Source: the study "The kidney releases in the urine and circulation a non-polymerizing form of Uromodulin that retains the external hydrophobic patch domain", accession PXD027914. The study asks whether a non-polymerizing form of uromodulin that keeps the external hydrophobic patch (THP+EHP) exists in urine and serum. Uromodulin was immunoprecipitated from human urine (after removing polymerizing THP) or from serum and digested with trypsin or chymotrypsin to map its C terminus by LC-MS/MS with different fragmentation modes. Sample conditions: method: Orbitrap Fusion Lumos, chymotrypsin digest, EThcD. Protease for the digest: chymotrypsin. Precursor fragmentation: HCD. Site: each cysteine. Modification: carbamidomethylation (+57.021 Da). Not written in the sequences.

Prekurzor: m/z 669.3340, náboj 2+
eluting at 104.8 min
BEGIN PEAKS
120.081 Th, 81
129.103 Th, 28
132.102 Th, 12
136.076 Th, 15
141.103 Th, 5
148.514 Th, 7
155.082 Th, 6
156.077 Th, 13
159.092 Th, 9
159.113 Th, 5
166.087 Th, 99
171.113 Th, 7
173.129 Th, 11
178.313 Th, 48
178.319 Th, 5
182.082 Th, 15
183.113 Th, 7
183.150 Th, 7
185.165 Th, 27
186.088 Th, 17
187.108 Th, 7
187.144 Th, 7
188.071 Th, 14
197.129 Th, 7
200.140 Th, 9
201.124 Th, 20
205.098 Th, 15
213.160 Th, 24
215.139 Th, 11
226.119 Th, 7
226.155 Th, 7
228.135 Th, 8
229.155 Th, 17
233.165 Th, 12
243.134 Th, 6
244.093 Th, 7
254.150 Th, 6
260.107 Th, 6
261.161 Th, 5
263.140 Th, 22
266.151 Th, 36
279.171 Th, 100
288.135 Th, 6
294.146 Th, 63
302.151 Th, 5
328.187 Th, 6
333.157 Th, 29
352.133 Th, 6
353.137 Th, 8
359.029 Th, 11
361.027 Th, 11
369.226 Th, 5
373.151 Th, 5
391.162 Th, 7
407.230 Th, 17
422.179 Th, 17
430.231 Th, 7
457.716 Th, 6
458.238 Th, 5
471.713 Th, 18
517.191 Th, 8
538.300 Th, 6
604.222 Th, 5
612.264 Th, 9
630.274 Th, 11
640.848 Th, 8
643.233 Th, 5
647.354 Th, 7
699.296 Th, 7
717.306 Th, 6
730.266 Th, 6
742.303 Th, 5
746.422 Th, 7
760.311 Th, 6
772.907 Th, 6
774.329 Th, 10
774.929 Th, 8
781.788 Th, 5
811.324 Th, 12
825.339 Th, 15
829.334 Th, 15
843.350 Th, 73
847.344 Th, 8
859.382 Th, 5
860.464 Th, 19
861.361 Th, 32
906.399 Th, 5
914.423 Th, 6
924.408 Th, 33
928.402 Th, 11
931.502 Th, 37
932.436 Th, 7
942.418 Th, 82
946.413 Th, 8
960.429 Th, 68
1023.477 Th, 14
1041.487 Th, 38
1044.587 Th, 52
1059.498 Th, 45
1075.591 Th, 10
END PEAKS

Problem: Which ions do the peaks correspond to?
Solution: y1 (166.087); y2 (279.171); b2 (201.124); b6 (630.274); b7 (717.306); b8 (774.329); b9 (861.361); b10 (960.429); b11 (1059.498); y2-H2O (261.161); b2-H2O (183.113); b3-H2O (254.150); b6-H2O (612.264); b7-H2O (699.296); b9-H2O (843.350); b10-H2O (942.418); b11-H2O (1041.487); a2 (173.129); a10 (932.436); internal SV-CO (159.113); internal VI-CO (185.165); internal SV (187.108); internal VI (213.160); internal DQ (244.093); Imm-F (120.081)

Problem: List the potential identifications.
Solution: LSADDQSGSVVIF (secure)